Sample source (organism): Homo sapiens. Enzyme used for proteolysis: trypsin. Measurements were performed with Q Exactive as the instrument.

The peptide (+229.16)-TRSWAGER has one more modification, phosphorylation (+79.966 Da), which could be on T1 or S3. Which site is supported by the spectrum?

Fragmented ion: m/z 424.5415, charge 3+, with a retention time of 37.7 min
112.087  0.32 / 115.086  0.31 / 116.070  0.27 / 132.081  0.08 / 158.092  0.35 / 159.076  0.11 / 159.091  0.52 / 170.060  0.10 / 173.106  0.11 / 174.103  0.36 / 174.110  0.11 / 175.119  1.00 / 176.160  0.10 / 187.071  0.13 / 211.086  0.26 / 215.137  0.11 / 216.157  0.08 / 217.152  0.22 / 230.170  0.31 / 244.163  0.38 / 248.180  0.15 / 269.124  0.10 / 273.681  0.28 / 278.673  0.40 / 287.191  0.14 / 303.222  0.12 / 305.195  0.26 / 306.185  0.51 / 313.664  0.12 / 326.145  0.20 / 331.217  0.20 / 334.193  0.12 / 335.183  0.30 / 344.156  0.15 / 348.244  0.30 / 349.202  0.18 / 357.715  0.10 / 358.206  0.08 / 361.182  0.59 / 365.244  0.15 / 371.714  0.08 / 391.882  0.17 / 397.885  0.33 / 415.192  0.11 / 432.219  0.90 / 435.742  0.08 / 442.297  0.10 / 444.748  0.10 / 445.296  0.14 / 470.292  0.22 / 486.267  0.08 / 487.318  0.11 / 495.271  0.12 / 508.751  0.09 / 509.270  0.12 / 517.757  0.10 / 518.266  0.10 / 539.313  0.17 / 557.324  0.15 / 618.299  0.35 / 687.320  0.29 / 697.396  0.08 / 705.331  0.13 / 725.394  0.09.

Evidence: b2 2+ at 244.163, b1 at 331.217 and b2 at 487.318. Fits S3. Does not fit T1. The residue carrying it is S3: (+229.16)-TRS(+79.97)WAGER.

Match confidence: secure
Labelled peaks:
- imm R-NH3, 112.087
- y1-NH3, 158.092
- internal-GE-CO, 159.076
- imm W, 159.091
- y1, 175.119
- internal-GE, 187.071
- cleaved tag, 230.170
- b2 2+, 244.163
- b3-H3PO4 2+, 278.673
- a1, 303.222
- b1, 331.217
- y3-NH3, 344.156
- y3, 361.182
- b4-H3PO4 2+, 371.714
- parent-H3PO4 3+, 391.882
- y4-NH3, 415.192
- y4, 432.219
- b6-H3PO4 2+, 435.742
- b2-NH3, 470.292
- b2, 487.318
- y5, 618.299
- y6-H3PO4, 687.320